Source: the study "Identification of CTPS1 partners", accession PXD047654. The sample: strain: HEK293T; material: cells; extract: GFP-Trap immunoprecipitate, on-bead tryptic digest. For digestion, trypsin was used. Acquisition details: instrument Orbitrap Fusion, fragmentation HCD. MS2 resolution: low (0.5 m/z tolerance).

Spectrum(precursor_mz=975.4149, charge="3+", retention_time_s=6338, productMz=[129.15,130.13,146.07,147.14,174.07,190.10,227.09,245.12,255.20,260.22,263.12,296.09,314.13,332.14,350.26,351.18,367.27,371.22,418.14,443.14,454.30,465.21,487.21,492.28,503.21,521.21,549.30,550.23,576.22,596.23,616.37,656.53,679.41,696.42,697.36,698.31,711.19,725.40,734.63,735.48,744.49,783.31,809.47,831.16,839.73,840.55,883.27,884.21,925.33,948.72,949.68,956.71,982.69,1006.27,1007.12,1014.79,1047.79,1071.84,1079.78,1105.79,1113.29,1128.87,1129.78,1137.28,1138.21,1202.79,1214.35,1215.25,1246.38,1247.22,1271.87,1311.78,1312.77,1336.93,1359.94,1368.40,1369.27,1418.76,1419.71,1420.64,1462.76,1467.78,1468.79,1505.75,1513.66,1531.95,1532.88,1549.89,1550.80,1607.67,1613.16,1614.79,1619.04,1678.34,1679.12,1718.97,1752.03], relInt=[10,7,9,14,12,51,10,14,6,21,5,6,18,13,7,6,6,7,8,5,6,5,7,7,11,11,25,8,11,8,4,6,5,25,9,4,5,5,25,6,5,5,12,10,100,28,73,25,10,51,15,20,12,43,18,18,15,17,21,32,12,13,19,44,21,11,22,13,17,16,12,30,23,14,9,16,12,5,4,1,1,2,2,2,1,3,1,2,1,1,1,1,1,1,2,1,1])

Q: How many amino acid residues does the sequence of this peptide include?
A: Residue count: 24.

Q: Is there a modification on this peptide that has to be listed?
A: Yes, this peptide carries acetylation on the N-terminus, oxidation on M1 and oxidation on M5.

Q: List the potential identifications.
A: [Acetyl]-M[Oxidation]EDSM[Oxidation]DMDMSPLRPQNYLFGCELK
Probability correct: 0.85
Alternatives: [Acetyl]-M[Oxidation]EDSMDM[Oxidation]DMSPLRPQNYLFGCELK, probability 0.10

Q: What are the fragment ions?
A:
* 839.73 = y14++
* 883.27 = y15++
* 948.72 = y16++
* 190.10 = b1
* 1006.27 = y17++
* 1311.78 = y11
* 696.42 = y6
* 734.63 = y12++
* 549.30 = y5
* 1312.77 = y11 M+1
* 260.22 = y2
* 1071.84 = y18++
* 1246.38 = y21++
* 1368.40 = y23++
* 147.14 = y1
* 1128.87 = y19++
* 809.47 = y7
* 521.21 = b4
* 1202.79 = y20++
* 503.21 = b4-H2O
* 831.16 = y21+++ or y14-NH3++
* 129.15 = y1-H2O
* 697.36 = y6 M+1
* 550.23 = y5 M+1
* 492.28 = y4
* 371.22 = y3-H2O
* 656.53 = y11++
* 783.31 = b6
* 679.41 = y6-NH3
* 725.40 = y12-H2O++
* 1467.78 = y12

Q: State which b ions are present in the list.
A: b1, b4 and b6.